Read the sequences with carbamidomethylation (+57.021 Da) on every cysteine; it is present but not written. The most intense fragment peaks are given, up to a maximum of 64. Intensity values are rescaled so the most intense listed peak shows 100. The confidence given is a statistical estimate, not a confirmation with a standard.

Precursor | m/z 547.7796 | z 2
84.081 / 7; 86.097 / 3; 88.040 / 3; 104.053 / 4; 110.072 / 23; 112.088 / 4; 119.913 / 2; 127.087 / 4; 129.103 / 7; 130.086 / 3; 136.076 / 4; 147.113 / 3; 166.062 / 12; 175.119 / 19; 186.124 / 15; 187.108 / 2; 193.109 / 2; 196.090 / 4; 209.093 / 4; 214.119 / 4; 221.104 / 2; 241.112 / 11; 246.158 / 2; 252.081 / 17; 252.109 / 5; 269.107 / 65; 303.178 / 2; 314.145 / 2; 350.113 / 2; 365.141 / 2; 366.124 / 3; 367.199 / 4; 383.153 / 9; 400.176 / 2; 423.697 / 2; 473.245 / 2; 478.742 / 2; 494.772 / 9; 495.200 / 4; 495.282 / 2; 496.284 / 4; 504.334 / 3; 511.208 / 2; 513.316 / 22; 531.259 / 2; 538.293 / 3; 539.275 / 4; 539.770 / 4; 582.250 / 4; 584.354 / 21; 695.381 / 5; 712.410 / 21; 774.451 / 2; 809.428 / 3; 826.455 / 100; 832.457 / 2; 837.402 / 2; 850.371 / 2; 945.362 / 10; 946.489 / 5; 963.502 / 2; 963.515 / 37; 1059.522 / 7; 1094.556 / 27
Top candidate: MHNQAPIQR
Estimated confidence: confident
PTMs: none
Calculated mass: 1093.5451 Da
Share of listed intensity explained: 71%
Bonds covered: 7 of 8
Protein match: 4-hydroxy-3-methylbut-2-en-1-yl diphosphate synthase (flavodoxin) (ispG, A0AB37VL65)
Location: 1-9
Protein's organism: Enterobacter cloacae
Peak annotations: 175.119: y1 +R, 303.178: y2 +Q, 513.316: y4 +PI, 584.354: y5 +A, 712.410: y6 +Q, 826.455: y7 +N, 963.515: y8 +H, 269.107: b2 +MH, 383.153: b3 +N, 511.208: b4 +Q, 582.250: b5 +A, 496.284: y4-NH3, 695.381: y6-NH3, 809.428: y7-NH3, 946.489: y8-NH3, 365.141: b3-H2O, 366.124: b3-NH3, 241.112: a2, 1094.556: prec, 252.109: int HN, 314.145: int NQA, 86.097: L/I immonium, 104.053: M immonium, 110.072: H immonium, 112.088: R-NH3 immonium

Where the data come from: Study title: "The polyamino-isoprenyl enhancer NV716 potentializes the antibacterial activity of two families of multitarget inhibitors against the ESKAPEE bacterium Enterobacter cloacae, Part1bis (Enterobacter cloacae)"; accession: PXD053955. The biological source of the sample is Enterobacter cloacae. Sample conditions: strain: ATCC 23355; material: cell lysate; extract: streptavidin enrichment of click-labelled proteins. The peptides result from digestion with trypsin. Tandem mass spectra were obtained on Q Exactive Plus. Processing: isotope clusters collapsed and converted to charge 1; other peaks left as measured.